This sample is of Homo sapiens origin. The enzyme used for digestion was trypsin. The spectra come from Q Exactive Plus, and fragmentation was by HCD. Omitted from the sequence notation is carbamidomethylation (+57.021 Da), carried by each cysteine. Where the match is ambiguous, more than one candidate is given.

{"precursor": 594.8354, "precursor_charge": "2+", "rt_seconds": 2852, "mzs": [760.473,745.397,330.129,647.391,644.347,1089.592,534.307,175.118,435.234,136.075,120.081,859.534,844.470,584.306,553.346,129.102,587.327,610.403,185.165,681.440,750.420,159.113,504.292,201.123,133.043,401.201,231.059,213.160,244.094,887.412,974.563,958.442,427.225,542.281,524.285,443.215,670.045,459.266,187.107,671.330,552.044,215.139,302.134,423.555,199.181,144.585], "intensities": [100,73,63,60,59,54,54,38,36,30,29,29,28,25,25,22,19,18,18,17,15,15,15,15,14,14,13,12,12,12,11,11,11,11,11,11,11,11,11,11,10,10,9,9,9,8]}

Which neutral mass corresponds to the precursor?
By the relation M = (m/z − 1.00728) × 2, M is 1187.656 Da.

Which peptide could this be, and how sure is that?
VN[Deamidated]DVLIVPYR
ID confidence: 99%
Other contenders: none close

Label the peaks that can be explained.
136.08 [imm. Y], 175.12 [y1], 185.17 [int. VL-CO], 187.11 [a2], 213.16 [int. VL], 231.06 [int. N[Deamidated]D], 302.13 [a3], 330.13 [b3], 435.23 [y3], 443.22 [int. N[Deamidated]DVL], 534.31 [y4], 542.28 [b5], 647.39 [y5], 760.47 [y6], 859.53 [y7], 974.56 [y8], 1089.59 [y9]

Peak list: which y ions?
y1, y3, y4, y5, y6, y7, y8 and y9.

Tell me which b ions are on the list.
b3 and b5.